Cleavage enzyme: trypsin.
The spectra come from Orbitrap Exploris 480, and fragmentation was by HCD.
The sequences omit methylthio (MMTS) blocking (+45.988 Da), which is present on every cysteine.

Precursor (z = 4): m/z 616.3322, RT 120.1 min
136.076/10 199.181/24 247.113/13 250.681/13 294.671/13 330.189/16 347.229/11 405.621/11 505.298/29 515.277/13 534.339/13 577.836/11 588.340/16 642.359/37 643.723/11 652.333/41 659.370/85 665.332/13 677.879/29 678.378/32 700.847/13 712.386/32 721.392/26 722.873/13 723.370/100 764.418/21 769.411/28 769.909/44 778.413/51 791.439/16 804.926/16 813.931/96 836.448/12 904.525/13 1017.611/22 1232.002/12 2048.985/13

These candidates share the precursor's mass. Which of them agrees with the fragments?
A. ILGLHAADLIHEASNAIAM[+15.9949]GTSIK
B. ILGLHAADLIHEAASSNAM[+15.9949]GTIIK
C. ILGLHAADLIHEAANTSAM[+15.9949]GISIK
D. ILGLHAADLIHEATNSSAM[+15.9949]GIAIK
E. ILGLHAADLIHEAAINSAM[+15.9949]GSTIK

Candidate A.

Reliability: 99%
Fragment ions: 199.181 a2 | 347.229 y3 | 505.298 y5 | 534.339 b5 | 577.836 b11^2 | 642.359 b12^2 | 652.333 y6 | 659.370 y7-CH4SO | 677.879 b13^2 | 678.378 b13^2 iso1 | 712.386 b14-H2O^2 | 721.392 b14^2 | 723.370 y7 | 769.411 b15-H2O^2 | 769.909 b15-H2O^2 iso1 | 778.413 b15^2 | 791.439 b8 | 804.926 b16-H2O^2 | 813.931 b16^2 | 836.448 y8 | 904.525 b9 | 1017.611 b10